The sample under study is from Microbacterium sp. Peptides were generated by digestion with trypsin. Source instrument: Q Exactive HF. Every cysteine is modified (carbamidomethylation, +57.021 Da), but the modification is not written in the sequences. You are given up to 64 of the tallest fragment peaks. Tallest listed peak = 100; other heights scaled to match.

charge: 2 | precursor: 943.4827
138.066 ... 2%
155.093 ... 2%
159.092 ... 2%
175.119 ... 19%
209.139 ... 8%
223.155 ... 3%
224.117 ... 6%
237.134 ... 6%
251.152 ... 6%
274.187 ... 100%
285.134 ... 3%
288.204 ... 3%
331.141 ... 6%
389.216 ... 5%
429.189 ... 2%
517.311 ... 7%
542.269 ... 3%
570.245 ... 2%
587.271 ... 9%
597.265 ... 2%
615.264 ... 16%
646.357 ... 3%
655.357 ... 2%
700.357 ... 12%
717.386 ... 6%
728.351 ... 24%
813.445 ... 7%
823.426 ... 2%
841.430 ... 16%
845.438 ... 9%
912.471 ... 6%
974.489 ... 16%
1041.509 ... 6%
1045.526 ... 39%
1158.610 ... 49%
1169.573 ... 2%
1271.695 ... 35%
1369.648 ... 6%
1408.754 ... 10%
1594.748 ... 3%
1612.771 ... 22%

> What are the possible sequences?
WGSFHLLAEQAEKDVR
P(correct): 99%

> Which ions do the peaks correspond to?
immonium W	159.092
y1	175.119
internal HL-CO	223.155
internal HL	251.152
y2	274.187
internal FH	285.134
b3	331.141
y3	389.216
internal GSFH	429.189
y4	517.311
a5	587.271
b5	615.264
y5	646.357
y6-NH3	700.357
y6	717.386
b6	728.351
a7	813.445
b7-H2O	823.426
b7	841.430
y7	845.438
b8	912.471
y8	974.489
b9	1041.509
y9	1045.526
y10	1158.610
b10	1169.573
y11	1271.695
b12	1369.648
y12	1408.754
b14-H2O	1594.748
b14	1612.771

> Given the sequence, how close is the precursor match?
Since the calculated m/z is 943.4814, the error works out to +1.4 ppm.

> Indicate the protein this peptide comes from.
Peptidase M13 (F6W70_01225, A0AAD3X4Q1, Microbacterium maritypicum), residues 45 to 60 (shared; other genes: 3).